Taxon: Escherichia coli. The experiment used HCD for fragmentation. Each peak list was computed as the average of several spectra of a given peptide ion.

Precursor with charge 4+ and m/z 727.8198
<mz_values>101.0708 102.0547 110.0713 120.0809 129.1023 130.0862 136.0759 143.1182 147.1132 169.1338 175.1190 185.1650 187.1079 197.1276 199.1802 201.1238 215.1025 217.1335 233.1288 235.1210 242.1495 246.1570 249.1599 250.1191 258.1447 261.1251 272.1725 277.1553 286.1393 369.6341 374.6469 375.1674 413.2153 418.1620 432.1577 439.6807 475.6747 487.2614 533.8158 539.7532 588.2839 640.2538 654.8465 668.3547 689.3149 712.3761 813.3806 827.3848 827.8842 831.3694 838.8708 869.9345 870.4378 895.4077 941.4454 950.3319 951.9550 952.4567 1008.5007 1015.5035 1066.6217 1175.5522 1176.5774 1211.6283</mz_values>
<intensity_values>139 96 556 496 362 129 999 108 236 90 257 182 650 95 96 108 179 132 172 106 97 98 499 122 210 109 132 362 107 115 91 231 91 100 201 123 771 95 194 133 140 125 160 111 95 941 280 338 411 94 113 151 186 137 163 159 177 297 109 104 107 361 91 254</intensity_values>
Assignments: 136.08 is Imm-Y; 712.38 is y6; 187.11 is y3++; 110.07 is Imm-H; 120.08 is Imm-F; 1175.55 is y10; 827.38 is y7; 175.12 is y1; 375.17 is internal-PYN; 215.10 is b2; 233.13 is internal-PY-CO; 941.45 is y8; 950.33 is b9; 588.28 is y10++; 101.07 is Imm-Q; 539.75 is y9++; 272.17 is y2; 261.13 is internal-PY; 286.14 is internal-GLD; 235.12 is internal-PH; 242.15 is internal-AGL; 197.13 is internal-VP; 487.26 is y4; 169.13 is internal-VP-CO
Sequences that fit:
* DVEAGLDPDVPYNYFPHNDPQNTPR plus a potassium ion in place of a proton (+37.956 Da), site not determined (highly likely, 90%)
Source protein: Homoserine O-succinyltransferase (metAS, P07623)
Location: 250-274